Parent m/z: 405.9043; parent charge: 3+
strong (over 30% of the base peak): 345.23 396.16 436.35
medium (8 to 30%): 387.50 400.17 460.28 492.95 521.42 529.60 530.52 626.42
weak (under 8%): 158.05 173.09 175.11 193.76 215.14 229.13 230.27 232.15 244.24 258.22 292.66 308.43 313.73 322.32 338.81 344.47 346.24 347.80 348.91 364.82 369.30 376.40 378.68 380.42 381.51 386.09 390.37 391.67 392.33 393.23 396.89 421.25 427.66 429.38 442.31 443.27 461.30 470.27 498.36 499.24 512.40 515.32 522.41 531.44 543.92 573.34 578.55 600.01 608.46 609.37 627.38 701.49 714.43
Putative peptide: (+229.16)-REQLDLGR
Confidence in the match: very high
Competing matches: none close
PTMs: a TMT 6/10/11-plex tag on the N-terminus; Formula: C48[13C]4H91N16[15N]O16; Calculated mass: 1214.6934 Da; Precursor error: -1.9 ppm; Matched intensity: 50%; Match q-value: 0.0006; From protein: LIM domain only 7 (Lmo7, A0AAQ4VMW3); Precursor neutral mass: 1214.691 Da; Residues whose order the peaks leave open: R1-E2
Peak assignments:
y1-NH3 158.05
y1 175.11
y2 232.15
y3 345.23
parent-H2O+++ 400.17
b5++ 436.35
y4 460.28
y4 isotope 461.30
b6++ 492.95
b2 515.32
b7++ 521.42
y5 573.34
b3-NH3 626.42
b3-NH3 isotope 627.38
y6 701.49

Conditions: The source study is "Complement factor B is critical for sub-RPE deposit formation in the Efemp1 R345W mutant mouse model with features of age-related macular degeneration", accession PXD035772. Origin (species): Mus musculus. Proteolysis was carried out with trypsin. Spectra were recorded on Orbitrap Fusion Lumos using CID fragmentation. Fragment tolerance: 0.5 m/z.